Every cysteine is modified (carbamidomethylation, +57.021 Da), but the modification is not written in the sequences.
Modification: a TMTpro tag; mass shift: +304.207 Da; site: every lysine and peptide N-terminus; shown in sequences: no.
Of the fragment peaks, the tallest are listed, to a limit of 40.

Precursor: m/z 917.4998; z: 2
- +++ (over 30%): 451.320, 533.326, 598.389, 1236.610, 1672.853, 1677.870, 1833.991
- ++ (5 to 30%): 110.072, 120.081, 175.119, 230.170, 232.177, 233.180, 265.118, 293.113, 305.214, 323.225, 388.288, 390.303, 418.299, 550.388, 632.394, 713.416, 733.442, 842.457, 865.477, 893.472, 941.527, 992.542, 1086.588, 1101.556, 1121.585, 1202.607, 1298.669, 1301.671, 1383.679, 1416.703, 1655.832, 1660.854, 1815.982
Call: LDVTCVEDFK, near certain
Monoisotopic mass: 1832.9839 Da
Precursor error: +0.6 ppm
Share of listed intensity explained: 65%
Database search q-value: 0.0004
Order not fixed by the main ion series: none
Ion assignments: 451.320 is y1 +K | 598.389 is y2 +F | 713.416 is y3 +D | 842.457 is y4 +E | 941.527 is y5 +V | 1101.556 is y6 +C | 1202.607 is y7 +T | 1301.671 is y8 +V | 1416.703 is y9 +D | 418.299 is b1 +L | 533.326 is b2 +D | 632.394 is b3 +V | 733.442 is b4 +T | 893.472 is b5 +C | 992.542 is b6 +V | 1121.585 is b7 +E | 1236.610 is b8 +D | 1383.679 is b9 +F | 390.303 is a1 | 865.477 is a5 | 1833.991 is parent | 120.081 is imm F | 305.214 is intact tag

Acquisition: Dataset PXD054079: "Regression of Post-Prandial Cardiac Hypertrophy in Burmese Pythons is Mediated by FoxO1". The sample under study is from Python bivittatus. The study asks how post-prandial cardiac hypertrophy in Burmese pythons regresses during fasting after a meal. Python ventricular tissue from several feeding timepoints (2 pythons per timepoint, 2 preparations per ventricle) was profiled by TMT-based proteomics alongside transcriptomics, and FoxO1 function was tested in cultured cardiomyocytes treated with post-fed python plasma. Experimental condition: material: heart ventricle tissue; mixed: pooled feeding timepoints (TMT multiplex). The proteins were cleaved with trypsin. What were the spectra measured on? Q Exactive HF-X. Fragment peaks have been charge-reduced to 1+ wherever their charge could be determined.